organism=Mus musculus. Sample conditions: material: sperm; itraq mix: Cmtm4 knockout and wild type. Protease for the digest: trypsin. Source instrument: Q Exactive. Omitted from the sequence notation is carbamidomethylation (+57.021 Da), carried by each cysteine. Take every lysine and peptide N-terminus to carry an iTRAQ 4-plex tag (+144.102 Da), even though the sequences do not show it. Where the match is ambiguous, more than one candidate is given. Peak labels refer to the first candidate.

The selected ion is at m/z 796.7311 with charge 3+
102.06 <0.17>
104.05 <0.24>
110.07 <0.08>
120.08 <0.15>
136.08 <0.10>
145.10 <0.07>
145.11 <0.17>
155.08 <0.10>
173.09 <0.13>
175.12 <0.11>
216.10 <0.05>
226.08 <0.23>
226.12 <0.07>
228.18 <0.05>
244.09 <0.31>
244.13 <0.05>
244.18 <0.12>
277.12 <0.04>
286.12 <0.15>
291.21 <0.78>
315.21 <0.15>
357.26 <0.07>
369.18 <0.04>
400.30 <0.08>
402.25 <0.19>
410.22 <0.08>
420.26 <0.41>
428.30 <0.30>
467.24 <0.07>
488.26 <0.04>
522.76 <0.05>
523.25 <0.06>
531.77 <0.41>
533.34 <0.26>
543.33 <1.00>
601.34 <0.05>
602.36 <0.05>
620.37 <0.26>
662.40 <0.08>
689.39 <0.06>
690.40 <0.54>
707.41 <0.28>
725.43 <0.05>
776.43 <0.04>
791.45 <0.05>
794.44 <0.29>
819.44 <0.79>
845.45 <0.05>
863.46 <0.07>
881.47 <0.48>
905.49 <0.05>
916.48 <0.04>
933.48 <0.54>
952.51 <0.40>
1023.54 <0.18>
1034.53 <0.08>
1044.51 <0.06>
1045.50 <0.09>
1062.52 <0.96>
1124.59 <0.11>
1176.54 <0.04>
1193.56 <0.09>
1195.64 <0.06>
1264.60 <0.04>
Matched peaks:
543.33: b4
1062.52: b8
819.44: b6
291.21: y1
690.40: b5
933.48: b7
881.47: y7
420.26: y2
952.51: y8
244.09: internal EN
428.30: b3
794.44: y6
707.41: y5
533.34: y3
620.37: y4
104.05: imm(M)
226.08: internal EN-H2O
402.25: y2-H2O
1023.54: y9
145.11: cleaved tag
102.06: imm(E)
315.21: b2
120.08: imm(F)
173.09: internal AT
244.18: b1
1124.59: y10
155.08: internal AT-H2O
1193.56: b9
1045.50: b8-NH3
1034.53: a8
400.30: a3
662.40: a5
145.10: internal AT-CO
863.46: y7-H2O
226.12: internal ATA-H2O
1044.51: b8-H2O
689.39: y5-H2O
1195.64: y11
791.45: a6
216.10: internal EN-CO
244.13: internal ATA
602.36: y4-H2O
905.49: a7
776.43: y6-H2O
277.12: internal FE
1176.54: b9-NH3
1264.60: b10
Call: VALDFENEMATAASSSSLEK (secure)
Molecular formula: C96[13C]6H166N24[15N]2O37S
Calculated monoisotopic mass: 2387.1770 Da
Error: -2.3 ppm
Bonds covered: 19 of 19
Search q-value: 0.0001
Termini: one end was not made by the enzyme
Residues whose order the peaks leave open: none